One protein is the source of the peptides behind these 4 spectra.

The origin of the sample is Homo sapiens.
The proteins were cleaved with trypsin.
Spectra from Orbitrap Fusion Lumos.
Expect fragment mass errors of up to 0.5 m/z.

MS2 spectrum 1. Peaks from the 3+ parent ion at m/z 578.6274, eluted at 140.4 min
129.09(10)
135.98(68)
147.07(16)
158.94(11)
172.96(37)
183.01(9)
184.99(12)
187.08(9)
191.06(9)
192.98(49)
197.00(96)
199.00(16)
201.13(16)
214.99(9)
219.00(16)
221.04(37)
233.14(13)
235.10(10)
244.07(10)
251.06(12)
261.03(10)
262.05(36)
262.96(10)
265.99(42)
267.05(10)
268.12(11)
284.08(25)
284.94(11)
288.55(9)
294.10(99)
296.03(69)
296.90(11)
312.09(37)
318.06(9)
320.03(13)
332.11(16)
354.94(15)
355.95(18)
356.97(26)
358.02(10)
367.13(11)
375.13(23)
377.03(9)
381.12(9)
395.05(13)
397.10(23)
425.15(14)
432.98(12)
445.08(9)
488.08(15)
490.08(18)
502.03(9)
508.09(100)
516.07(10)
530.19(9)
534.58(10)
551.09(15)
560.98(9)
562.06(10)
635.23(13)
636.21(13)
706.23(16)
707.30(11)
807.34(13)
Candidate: GYVSLEDYTAFLIDK (confident)
Fragment ions:
mz,ion
135.98,imm Y
147.07,y1
192.98,a2
221.04,b2
244.07,y2-18
262.05,y2
320.03,b3
375.13,y3
635.23,y5
706.23,y6
807.34,y7

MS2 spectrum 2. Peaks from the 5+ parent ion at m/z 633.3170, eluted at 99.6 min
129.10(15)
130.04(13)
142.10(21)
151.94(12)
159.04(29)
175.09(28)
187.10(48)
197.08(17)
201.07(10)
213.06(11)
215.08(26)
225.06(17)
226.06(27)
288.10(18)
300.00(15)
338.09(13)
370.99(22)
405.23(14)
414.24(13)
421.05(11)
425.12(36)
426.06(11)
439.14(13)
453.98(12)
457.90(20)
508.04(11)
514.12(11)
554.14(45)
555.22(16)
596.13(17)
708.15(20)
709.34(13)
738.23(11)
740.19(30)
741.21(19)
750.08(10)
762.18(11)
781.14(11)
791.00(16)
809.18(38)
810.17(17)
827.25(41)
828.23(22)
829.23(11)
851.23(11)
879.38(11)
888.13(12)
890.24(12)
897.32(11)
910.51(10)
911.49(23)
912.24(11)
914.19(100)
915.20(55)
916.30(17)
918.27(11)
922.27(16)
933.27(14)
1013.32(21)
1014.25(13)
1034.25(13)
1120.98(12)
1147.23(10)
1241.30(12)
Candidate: LTLSHPSDAPQIQEM[Oxidation]KEDLVSSWEHIR (confident)
Fragment ions:
mz,ion
159.04,imm W
175.09,y1
187.10,a2
197.08,b2-18
213.06,y3(2+)
215.08,b2
288.10,y2
300.00,a3
414.24,y6(2+)
425.12,y3
554.14,y4
555.22,y4 iso1
740.19,y5
827.25,y6
828.23,y6 iso1
851.23,b8
897.32,y7-17 or b16(2+)
914.19,y7
915.20,y7 iso1
922.27,b9
1013.32,y8
1014.25,y8 iso1
1120.98,y18(2+)

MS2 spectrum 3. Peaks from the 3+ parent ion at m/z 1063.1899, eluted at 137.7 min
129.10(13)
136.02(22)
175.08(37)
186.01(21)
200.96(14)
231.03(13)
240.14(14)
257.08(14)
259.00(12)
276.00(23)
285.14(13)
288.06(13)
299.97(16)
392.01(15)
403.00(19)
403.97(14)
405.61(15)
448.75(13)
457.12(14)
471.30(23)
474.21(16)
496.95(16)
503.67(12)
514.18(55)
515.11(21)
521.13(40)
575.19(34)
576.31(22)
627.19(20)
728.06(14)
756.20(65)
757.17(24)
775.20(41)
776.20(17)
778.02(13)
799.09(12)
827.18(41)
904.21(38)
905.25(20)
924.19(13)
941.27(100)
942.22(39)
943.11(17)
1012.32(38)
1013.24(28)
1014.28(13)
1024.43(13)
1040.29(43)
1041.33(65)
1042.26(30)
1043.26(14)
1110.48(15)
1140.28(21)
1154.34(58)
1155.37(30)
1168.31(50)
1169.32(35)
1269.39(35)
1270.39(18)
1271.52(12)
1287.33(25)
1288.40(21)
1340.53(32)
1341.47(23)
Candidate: RQNDLEANVQFQQYLADLHEAETWIR (confident)
Fragment ions:
mz,ion
136.02,imm Y
175.08,y1
257.08,a2
288.06,y2
457.12,y3-17
471.30,b8(2+)
474.21,y3
496.95,b4-17
514.18,b4
515.11,b4 iso1
521.13,y8(2+) or b9(2+)
575.19,y4
627.19,b5
756.20,b6
775.20,y6
776.20,y6 iso1
827.18,b7
904.21,y7
905.25,y7 iso1
924.19,b8-17 or b15(2+)
941.27,b8
942.22,b8 iso1
1012.32,a9
1040.29,b9
1041.33,y8
1042.26,y8 iso1
1154.34,y9
1155.37,y9 iso1
1168.31,b10
1169.32,b10 iso1
1269.39,y10
1270.39,y10 iso1
1340.53,y11
1341.47,y11 iso1

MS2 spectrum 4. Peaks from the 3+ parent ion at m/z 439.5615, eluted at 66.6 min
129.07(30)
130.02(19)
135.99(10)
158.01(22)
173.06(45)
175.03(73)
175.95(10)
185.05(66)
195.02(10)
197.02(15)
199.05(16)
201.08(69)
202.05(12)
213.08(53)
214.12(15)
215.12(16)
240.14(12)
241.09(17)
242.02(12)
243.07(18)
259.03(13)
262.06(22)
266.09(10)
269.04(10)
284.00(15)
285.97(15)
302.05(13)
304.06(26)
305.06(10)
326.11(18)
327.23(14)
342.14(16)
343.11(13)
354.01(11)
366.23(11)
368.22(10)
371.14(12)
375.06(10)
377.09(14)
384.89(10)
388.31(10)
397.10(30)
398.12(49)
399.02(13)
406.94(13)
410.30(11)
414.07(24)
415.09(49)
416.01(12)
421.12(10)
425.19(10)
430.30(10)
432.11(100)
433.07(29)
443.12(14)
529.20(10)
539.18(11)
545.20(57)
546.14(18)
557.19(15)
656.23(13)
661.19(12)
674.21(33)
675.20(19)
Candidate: VLETAEEIQER (confident)
Fragment ions:
mz,ion
158.01,y1-17
175.03,y1
185.05,a2
195.02,b2-18
213.08,b2
304.06,y2
342.14,b3
414.07,y3-18
415.09,y3-17 or a4
425.19,b4-18
432.11,y3
433.07,y3 iso1
443.12,b4 or b8(2+)
545.20,y4
546.14,y4 iso1
674.21,y5

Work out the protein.
Spectrin alpha chain, erythrocytic 1 (SPTA1, P02549).